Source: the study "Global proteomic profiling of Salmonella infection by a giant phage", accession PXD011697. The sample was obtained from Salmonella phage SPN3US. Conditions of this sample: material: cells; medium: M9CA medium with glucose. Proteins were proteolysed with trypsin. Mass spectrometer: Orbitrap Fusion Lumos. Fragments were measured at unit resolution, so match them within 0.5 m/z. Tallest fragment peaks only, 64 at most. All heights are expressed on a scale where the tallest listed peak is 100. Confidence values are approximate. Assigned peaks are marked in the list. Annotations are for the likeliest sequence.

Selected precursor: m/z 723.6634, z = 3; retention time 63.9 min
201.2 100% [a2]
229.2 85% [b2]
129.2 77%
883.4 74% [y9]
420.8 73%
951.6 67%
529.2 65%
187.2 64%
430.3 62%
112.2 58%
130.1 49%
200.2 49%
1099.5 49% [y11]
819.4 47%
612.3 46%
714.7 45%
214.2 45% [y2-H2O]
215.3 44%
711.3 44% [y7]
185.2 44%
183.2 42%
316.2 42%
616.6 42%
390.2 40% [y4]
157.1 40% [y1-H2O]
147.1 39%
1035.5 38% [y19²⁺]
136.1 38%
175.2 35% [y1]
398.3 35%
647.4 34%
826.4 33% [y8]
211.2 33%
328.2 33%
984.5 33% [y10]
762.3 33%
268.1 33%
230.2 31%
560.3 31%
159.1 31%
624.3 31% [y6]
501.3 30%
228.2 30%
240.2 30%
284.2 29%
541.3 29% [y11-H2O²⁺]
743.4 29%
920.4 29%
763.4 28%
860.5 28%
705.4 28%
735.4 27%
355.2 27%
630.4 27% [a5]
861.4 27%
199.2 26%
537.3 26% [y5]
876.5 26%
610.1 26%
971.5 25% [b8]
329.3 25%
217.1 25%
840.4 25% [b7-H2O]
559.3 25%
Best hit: VEPW[Dioxidation]NVTLVDTGDSSM[Oxidation]TGGR, 85%; another sequence or form, 15%
PTMs: dioxidation on W4 and oxidation on M16
Formula: C89H141N25O36S
Precursor mass error: -0.4 ppm
Share of listed intensity explained: 30%